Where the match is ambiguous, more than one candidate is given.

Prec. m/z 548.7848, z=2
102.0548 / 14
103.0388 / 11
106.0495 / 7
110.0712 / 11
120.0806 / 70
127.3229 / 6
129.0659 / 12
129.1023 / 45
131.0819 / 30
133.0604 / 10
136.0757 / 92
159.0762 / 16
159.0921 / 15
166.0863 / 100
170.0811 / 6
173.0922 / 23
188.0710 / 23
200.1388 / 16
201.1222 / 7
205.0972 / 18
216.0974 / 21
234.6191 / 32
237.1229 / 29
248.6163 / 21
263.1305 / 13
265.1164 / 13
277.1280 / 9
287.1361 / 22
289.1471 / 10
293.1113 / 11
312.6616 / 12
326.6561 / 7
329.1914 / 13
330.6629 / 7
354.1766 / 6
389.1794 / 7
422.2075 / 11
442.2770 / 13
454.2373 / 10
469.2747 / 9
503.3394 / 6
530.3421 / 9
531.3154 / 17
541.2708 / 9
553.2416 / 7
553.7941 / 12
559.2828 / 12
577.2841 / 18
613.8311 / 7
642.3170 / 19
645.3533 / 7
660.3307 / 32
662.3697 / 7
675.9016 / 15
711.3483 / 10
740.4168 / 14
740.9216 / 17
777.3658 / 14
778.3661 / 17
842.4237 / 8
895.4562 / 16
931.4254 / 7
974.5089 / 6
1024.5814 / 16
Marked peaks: y1+ +F (166.0863), y2+ +A (237.1229), b2+ +TN (216.0974), b3+ +A (287.1361), b6+ +KGS (559.2828), b7+ +T (660.3307), b5-H2O+ (454.2373), b6-H2O+ (541.2708), b7-H2O+ (642.3170), immonium F (120.0806)
Sequence: TNAKGSTISAF
Reliability: 0.99
Backbone bonds with an ion: 6 of 10 | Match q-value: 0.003

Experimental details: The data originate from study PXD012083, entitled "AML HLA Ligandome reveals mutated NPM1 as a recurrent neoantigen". Biological source: Homo sapiens. Sample details: material: peripheral blood mononuclear cells; clinical group: acute myeloid leukemia; extract: HLA-bound peptides (immunoprecipitation). The peptides were measured without protease digestion. Precursor fragmentation: HCD.